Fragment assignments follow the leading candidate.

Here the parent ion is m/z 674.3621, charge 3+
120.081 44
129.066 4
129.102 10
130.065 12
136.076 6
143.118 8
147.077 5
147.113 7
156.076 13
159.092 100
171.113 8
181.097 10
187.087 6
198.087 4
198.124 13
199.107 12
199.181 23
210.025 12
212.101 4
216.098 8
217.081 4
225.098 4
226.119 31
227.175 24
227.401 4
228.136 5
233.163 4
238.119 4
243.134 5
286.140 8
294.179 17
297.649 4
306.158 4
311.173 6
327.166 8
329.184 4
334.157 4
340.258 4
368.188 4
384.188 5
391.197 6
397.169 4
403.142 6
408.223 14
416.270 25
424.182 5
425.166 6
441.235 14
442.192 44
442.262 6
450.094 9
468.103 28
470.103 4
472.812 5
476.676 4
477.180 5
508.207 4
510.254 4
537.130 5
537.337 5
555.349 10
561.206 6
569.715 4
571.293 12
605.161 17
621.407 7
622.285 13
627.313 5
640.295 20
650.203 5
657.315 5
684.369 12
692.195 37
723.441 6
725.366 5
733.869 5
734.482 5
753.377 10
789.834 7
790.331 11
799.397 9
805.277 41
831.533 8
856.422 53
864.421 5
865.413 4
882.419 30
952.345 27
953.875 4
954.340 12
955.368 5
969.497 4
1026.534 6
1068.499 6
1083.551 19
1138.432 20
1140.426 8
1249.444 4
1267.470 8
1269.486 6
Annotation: 147.113 is y1; 294.179 is y2; 408.223 is y3; 571.293 is y4; 684.369 is y5; 799.397 is y6; 856.422 is y7; 969.497 is y8; 1026.534 is y9; 1083.551 is y10; 733.869 is y14++; 227.175 is b2; 340.258 is b3; 555.349 is b5; 723.441 is b7; 129.102 is y1-H2O; 391.197 is y3-NH3; 725.366 is y14-NH3++; 537.337 is b5-H2O; 199.181 is a2; 228.136 is internal-GGI; 286.140 is internal-IGD; 311.173 is internal-INT-H2O; 329.184 is internal-INT; 384.188 is internal-NTPA; 120.081 is immonium F; 136.076 is immonium Y
Best hit: ILINTPASQGGIGDLYNFK [very strong, 99%]
Mods: none
Bonds covered: 14 of 18
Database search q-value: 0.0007
Species: Escherichia coli
Observed mass: 2020.064 Da
Stretches of unproven order: N4-T5, P6-A7, S8-Q9

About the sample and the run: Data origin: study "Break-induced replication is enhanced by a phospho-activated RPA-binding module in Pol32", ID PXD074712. The study's record names Escherichia coli and Saccharomyces cerevisiae. Recorded for this sample: material: recombinant Trx-Pol32 RBM (aa 248-264) fusion protein expressed in E. coli; treatment: in vitro kinase reaction with TAP-tagged Cdc5. Enzyme: trypsin. The instrument in this experiment was Orbitrap Exploris 480; ions were fragmented by HCD.